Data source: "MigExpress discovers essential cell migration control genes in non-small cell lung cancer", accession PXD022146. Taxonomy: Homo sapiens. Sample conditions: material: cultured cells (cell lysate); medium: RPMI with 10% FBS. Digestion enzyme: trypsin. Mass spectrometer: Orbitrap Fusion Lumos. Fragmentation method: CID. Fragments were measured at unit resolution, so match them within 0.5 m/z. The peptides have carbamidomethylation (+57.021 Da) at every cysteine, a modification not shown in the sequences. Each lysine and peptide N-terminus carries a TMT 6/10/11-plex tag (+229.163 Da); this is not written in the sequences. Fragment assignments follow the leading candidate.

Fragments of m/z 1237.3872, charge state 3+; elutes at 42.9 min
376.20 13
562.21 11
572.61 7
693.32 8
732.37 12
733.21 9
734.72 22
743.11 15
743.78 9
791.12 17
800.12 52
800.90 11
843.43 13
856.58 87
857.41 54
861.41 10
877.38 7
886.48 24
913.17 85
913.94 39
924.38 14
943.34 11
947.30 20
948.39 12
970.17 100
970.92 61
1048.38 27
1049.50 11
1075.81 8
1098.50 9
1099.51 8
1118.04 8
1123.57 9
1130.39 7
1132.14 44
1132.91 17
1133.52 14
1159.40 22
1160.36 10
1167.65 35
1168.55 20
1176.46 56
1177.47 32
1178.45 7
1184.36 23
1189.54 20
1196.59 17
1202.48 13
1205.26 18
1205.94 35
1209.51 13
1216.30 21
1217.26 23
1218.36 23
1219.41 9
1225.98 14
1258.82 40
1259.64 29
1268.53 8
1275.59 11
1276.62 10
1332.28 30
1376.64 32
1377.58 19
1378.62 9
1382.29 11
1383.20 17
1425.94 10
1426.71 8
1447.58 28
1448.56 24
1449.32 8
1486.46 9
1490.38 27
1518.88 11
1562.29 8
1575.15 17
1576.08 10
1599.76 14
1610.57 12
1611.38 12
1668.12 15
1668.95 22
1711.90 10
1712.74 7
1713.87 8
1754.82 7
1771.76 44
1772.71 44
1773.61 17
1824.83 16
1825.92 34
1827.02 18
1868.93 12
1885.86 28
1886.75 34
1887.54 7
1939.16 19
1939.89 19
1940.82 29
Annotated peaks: 376.20: y1 +K, 562.21: y3 +AD, 732.37: y5 +GL, 947.30: y7 +SQ, 1048.38: y8 +T, 1176.46: y9 +Q, 1275.59: y10 +V, 1376.64: y11 +T, 1447.58: y12 +A, 1771.76: y15 +PNI, 886.48: y15^2, 1885.86: y16 +N, 943.34: y16^2, 572.61: b6^2, 743.78: b9^2 +IQT, 800.12: b10^2 +L, 1711.90: b11 +L, 856.58: b11^2, 1824.83: b12 +I, 913.17: b12^2, 970.17: b13^2 +N, 1075.81: b15^2 +PN, 1132.14: b16^2 +I, 1167.65: b17^2 +A, 1382.29: b21^2, 1425.94: b22^2 +S, 1610.57: b26^2, 1159.40: y9-NH3, 1754.82: y15-NH3, 877.38: y15-H2O^2, 1258.82: b19-H2O^2, 948.39: y7 iso1, 1049.50: y8 iso1, 1160.36: y9-NH3 iso1, 1177.47: y9 iso1, 1276.62: y10 iso1, 1377.58: y11 iso1, 1448.56: y12 iso1, 1712.74: b11 iso1, 1772.71: y15 iso1, 1886.75: y16 iso1
Peptide call: ALKEENIQTLLINPNIATVQTSQGLADK
Certainty: 99%
Alternatives: -
Modified residues: only the fixed ones; Theoretical neutral mass: 3709.1234 Da; Intensity explained: 52%; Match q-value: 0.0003; Organism: Homo sapiens; Precursor neutral mass: 3709.140 Da; Residues whose order the peaks leave open: A1-N6, I7-T9, P14-N15, G24-L25